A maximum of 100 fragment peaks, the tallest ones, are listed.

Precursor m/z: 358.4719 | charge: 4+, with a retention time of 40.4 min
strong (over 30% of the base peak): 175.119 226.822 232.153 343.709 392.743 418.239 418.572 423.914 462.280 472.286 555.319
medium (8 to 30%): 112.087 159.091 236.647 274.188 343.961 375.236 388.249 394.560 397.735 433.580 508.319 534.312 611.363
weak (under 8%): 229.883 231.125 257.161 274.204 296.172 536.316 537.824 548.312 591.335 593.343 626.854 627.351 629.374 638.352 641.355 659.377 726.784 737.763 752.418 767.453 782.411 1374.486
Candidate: [TMTpro]-WRGVRPTVR - 99%
Modified residues: a TMTpro tag on the N-terminus
Calculated mass: 1429.8591 Da
Mass error: -0.4 ppm
Explained intensity: 43%
Backbone bonds with an ion: 5 of 8
Neutral mass: 1429.858 Da
Order not shown by the fragments: W1-R2, G3-R5
Annotated peaks:
112.087 immonium R-NH3
159.091 immonium W
175.119 y1
236.647 y4 2+
257.161 y2-NH3
274.188 y2
343.709 b3-H2O 2+
375.236 y3
392.743 y7 2+
462.280 y8-NH3 2+
472.286 y4
611.363 y5-NH3
767.453 y7-NH3

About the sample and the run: The digest was prepared with trypsin. These spectra were measured on Orbitrap Fusion Lumos.